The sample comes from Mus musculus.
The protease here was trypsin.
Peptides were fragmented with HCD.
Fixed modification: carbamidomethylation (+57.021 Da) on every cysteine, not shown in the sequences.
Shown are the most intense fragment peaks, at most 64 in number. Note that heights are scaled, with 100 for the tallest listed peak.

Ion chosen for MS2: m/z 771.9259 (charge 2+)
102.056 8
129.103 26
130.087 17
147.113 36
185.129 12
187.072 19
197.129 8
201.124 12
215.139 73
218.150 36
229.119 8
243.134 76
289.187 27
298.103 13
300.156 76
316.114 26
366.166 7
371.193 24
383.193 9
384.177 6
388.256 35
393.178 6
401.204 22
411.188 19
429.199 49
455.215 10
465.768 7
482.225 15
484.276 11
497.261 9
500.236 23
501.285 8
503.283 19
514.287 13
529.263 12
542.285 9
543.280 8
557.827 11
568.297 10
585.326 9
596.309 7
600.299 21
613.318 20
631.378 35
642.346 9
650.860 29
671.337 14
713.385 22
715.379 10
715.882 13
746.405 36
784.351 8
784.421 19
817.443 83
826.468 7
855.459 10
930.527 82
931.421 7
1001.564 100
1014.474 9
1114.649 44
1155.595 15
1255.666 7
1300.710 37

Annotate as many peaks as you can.
147.113 y1 | 218.150 y2 | 289.187 y3 | 388.256 y4 | 503.283 y5 | 631.378 y6 | 746.405 y7 | 817.443 y8 | 930.527 y9 | 465.768 y9 2+ | 1001.564 y10 | 501.285 y10 2+ | 1114.649 y11 | 557.827 y11 2+ | 1300.710 y13 | 650.860 y13 2+ | 715.379 y14 2+ | 243.134 b2 | 300.156 b3 | 429.199 b4 | 542.285 b5 | 613.318 b6 | 1155.595 b11 | 129.103 y1-H2O | 130.087 y1-NH3 | 201.124 y2-NH3 | 642.346 y13-NH3 2+ | 411.188 b4-H2O | 215.139 a2 | 401.204 a4 | 514.287 a5 | 585.326 a6 | 185.129 int(LA) | 187.072 int(EG) | 298.103 int(EGE-H2O) | 316.114 int(EGE) | 371.193 int(GELA) | 102.056 immonium E | 715.882 y14 2+ M+1

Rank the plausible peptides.
1. LEGELALADKDVAAK - 0.99

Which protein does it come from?
AHNAK nucleoprotein 2 (Ahnak2, A0A7N9VR94), residues 649 to 663.